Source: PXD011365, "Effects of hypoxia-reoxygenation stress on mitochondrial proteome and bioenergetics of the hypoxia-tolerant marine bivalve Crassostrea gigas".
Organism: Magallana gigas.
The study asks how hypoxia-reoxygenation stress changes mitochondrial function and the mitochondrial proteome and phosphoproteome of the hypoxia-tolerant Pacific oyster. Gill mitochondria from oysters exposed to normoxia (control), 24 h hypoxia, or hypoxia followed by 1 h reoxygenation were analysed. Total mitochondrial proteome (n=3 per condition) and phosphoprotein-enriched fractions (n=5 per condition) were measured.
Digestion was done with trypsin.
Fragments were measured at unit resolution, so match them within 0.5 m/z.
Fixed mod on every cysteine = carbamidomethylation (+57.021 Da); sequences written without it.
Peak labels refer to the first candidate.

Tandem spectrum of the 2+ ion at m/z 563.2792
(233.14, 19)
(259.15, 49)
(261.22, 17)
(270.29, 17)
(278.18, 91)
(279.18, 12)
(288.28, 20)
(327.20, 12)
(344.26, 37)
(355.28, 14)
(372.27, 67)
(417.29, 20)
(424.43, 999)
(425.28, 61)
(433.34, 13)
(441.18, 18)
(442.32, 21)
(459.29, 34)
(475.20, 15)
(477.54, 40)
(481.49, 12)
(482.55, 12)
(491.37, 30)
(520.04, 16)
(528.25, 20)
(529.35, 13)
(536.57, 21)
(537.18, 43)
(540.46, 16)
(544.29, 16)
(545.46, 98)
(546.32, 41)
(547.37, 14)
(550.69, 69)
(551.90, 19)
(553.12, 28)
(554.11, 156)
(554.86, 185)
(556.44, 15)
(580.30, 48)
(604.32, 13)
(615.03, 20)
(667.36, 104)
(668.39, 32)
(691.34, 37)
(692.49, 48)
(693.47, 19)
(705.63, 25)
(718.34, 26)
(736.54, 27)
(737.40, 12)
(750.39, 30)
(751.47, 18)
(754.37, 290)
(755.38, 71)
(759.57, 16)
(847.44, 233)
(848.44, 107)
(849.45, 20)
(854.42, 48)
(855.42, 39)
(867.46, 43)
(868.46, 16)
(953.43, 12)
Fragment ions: 580.30 y4; 667.36 y5; 754.37 y6; 867.46 y7; 491.37 y8++; 259.15 b3; 372.27 b4; 459.29 b5; 546.32 b6; 736.54 y6-H2O; 442.32 b5-NH3; 691.34 b7-H2O; 344.26 a4; 554.11 precursor-H2O++; 547.37 b6 13C; 668.39 y5 13C; 755.38 y6 13C; 868.46 y7 13C
Match: SGNLSSYELR
Confidence in the match: secure
Mods: none | Calculated monoisotopic mass: 1124.5462 Da | Precursor mass error: -2.1 ppm | Matched intensity: 30% | Source protein: Calpain-A (CGI_10026186, K1Q056) | Position in protein: 933-942 | Protein's organism: Magallana gigas | Measured neutral mass: 1124.544 Da | Order taken from the database: S1-G2, Y7-R10